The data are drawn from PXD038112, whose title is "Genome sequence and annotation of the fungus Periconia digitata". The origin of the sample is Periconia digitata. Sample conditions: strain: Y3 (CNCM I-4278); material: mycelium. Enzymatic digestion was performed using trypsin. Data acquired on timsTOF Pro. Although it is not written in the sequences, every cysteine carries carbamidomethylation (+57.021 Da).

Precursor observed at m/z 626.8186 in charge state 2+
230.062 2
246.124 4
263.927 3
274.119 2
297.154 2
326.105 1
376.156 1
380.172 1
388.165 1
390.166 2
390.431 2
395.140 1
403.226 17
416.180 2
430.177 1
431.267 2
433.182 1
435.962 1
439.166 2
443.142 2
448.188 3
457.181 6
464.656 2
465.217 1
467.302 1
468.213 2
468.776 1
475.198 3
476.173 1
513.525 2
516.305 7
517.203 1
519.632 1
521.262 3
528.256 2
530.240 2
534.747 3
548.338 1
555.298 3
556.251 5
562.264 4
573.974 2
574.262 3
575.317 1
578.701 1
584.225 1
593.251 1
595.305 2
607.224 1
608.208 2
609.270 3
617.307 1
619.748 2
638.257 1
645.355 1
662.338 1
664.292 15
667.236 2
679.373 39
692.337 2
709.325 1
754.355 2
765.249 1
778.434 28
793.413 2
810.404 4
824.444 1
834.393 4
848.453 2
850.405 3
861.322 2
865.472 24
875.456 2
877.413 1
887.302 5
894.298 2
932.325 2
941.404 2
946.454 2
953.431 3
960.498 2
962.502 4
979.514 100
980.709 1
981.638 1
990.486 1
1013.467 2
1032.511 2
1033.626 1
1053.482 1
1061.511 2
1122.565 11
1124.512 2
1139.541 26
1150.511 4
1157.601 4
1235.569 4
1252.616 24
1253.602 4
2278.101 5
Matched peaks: 403.226 = y(3) | 516.305 = y(4) | 679.373 = y(5) | 778.434 = y(6) | 865.472 = y(7) | 979.514 = y(8) | 1139.541 = y(9) | 274.119 = b(2) | 388.165 = b(3) | 475.198 = b(4) | 574.262 = b(5) | 850.405 = b(7) | 662.338 = y(5)-NH3 | 848.453 = y(7)-NH3 | 457.181 = b(4)-H2O | 556.251 = b(5)-H2O | 246.124 = a(2)
Top hit: LCNSVYIVER (high, 99%)
PTMs: only the fixed ones
Formula: C54H89N15O17S
Theoretical neutral mass: 1251.6282 Da
Share of listed intensity explained: 56%
Bond coverage: 7 of 9
Source protein: Succinate--CoA ligase [ADP-forming] subunit beta, mitochondrial (PDIGIT_LOCUS13543, A0A9W4UTC5)
Position in protein: 131-140
Protein's organism: Periconia digitata
Observed mass: 1251.623 Da